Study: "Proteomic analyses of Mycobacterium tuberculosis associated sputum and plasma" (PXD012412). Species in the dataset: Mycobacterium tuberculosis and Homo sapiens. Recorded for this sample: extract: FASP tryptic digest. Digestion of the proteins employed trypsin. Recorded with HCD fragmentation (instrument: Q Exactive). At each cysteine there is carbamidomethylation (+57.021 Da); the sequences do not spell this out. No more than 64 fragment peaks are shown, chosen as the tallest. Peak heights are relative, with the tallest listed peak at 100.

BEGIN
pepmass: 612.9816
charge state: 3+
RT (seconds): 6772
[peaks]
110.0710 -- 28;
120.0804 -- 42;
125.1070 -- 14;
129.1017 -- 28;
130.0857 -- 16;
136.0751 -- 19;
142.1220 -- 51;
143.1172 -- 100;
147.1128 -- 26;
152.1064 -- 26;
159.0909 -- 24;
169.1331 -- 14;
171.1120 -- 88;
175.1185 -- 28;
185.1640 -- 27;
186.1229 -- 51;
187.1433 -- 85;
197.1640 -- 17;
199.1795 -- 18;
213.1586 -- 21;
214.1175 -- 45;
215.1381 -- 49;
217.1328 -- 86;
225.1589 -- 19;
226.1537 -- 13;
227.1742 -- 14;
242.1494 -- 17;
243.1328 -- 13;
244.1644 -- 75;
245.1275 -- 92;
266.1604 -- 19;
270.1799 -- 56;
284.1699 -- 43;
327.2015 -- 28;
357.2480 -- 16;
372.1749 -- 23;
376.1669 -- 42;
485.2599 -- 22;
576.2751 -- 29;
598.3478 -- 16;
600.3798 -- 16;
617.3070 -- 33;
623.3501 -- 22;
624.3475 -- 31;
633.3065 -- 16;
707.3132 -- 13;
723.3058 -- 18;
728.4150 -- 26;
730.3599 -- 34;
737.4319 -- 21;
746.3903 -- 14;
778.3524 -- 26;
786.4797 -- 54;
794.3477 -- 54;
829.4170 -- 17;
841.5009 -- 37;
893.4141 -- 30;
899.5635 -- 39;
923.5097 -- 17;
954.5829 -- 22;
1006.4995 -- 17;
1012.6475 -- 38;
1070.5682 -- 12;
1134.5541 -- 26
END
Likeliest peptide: LTPFMLGALVAM(ox)YEHK
ID confidence: confident, 99%
PTMs: oxidation on M12; Elemental formula: C85H133N19O22S2; Monoisotopic mass: 1835.9314 Da; Precursor mass error: -4.6 ppm; Explained intensity: 31%; Cleavages seen: 9 of 15; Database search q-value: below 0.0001; Source protein: Glucose-6-phosphate isomerase (GPI, P06744); Position in protein: 482-497; Order not fixed by the main ion series: L1-T2, P3-L6, G7-A8, Y13-E14
Peak labels: 147.1128 [y1 +K] | 284.1699 [y2 +H] | 576.2751 [y4 +YE] | 723.3058 [y5 +M(ox)] | 794.3477 [y6 +A] | 893.4141 [y7 +V] | 1006.4995 [y8 +L] | 1134.5541 [y10 +GA] | 215.1381 [b2 +LT] | 129.1017 [y1-H2O] | 130.0857 [y1-NH3] | 266.1604 [y2-H2O] | 829.4170 [y7-CH4SO] | 187.1433 [a2] | 242.1494 [internal LGA] | 376.1669 [internal PFM] | 617.3070 [internal PFMLGA] | 110.0710 [imm. H] | 120.0804 [imm. F] | 136.0751 [imm. Y]
Probably mixed in: NVLISVLQAIR [z=2] - 175.1185 [y1] | 214.1175 [b2] | 327.2015 [b3] | 600.3798 [y5] | 786.4797 [y7] | 899.5635 [y8] | 1012.6475 [y9]